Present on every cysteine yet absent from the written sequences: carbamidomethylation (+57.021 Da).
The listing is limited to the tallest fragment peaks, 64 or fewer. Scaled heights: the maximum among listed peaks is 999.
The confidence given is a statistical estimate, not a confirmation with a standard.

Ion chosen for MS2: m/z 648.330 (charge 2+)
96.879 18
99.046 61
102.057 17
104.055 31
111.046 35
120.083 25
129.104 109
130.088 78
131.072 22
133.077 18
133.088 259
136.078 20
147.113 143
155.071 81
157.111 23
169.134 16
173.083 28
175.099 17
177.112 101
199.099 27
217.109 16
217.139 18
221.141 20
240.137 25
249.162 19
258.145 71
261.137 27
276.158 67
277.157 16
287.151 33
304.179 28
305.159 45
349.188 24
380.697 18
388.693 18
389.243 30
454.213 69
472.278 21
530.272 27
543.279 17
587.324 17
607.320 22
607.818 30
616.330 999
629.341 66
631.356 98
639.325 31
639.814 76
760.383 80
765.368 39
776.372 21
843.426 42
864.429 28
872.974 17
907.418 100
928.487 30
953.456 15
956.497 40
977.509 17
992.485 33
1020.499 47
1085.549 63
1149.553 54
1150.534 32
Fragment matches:
147.113  y1
276.158  y2
389.243  y3
992.485  y8
304.179  b2
530.272  b4
629.341  b5
760.383  b6
380.697  b6++
907.418  b7
454.213  b7++
1020.499  b8
1149.553  b9
129.104  y1-H2O
130.088  y1-NH3
258.145  y2-H2O
472.278  y4-CH4SO
928.487  y8-CH4SO
287.151  b2-NH3
843.426  b7-CH4SO
1085.549  b9-CH4SO
616.330  parent-CH4SO++
639.325  parent-H2O++
639.814  parent-NH3++
102.057  imm(E)
104.055  imm(M)
120.083  imm(F)
Sequences that fit:
- RFPEVMM[Oxidation]LEK, probability 75%
- RFPEVM[Oxidation]MLEK, probability 25%
The peaks do not settle the modification site.
Species: Saccharomyces cerevisiae

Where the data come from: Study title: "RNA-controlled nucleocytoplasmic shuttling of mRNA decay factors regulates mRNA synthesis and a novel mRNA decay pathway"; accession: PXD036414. In terms of species, the sample is from Saccharomyces cerevisiae. FLAG-tagged Xrn1 interactome affinity purified from yeast, separated by SDS-PAGE, in-gel trypsin digestion, LC-MS/MS on Q Exactive. Sample conditions: treatment: anti-FLAG pull-down (bait Xrn1-FLAG); extract: SDS-PAGE in-gel tryptic digest. Protein cleavage by trypsin. Instrument = Q Exactive; fragmentation = HCD.